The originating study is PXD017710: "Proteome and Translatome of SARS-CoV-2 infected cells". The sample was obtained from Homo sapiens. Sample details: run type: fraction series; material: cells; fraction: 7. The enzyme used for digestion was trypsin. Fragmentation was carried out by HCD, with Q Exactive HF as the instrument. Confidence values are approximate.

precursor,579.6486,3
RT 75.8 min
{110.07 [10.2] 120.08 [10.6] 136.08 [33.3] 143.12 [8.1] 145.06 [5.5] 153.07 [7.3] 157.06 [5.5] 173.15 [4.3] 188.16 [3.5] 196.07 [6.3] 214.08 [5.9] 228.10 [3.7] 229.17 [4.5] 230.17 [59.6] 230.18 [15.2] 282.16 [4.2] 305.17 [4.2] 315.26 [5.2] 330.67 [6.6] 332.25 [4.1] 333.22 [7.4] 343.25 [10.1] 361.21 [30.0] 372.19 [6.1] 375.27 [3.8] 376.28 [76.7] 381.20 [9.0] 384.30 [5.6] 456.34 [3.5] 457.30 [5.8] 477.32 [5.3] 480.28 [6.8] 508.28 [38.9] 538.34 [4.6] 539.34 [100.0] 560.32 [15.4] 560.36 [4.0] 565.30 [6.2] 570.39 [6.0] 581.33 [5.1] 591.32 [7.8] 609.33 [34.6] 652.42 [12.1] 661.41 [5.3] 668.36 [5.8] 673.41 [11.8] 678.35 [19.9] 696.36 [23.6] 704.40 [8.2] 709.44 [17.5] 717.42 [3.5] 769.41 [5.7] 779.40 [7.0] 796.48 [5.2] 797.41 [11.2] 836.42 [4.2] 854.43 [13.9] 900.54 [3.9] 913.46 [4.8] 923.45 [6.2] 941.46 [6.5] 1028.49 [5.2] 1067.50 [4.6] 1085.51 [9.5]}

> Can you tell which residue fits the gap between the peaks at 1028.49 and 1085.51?
Delta = 57.02; match: glycine (G) (residue mass 57.02).

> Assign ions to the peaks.
| m/z | ion |
|---|---|
| 120.08 | imm. F |
| 136.08 | imm. Y |
| 145.06 | int. GS |
| 230.17 | cleaved tag |
| 333.22 | a1 |
| 361.21 | b1 |
| 376.28 | y1 |
| 480.28 | a2 |
| 508.28 | b2 |
| 539.34 | y2 |
| 581.33 | a3 |
| 591.32 | b3-H2O |
| 609.33 | b3 |
| 652.42 | y3 |
| 668.36 | a4 |
| 678.35 | b4-H2O |
| 696.36 | b4 |
| 709.44 | y4 |
| 769.41 | a5 |
| 779.40 | b5-H2O |
| 796.48 | y5 |
| 797.41 | b5 |
| 836.42 | b6-H2O |
| 854.43 | b6 |
| 913.46 | a7 |
| 923.45 | b7-H2O |
| 941.46 | b7 |
| 1028.49 | b8 |
| 1067.50 | b9-H2O |
| 1085.51 | b9 |

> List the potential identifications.
(+229.16)-MFTSTGSSGLYK(+229.16)
Confidence: near certain

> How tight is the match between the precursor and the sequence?
Since the calculated m/z is 579.6480, the error works out to +1.1 ppm.

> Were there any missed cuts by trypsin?
No missed cleavages.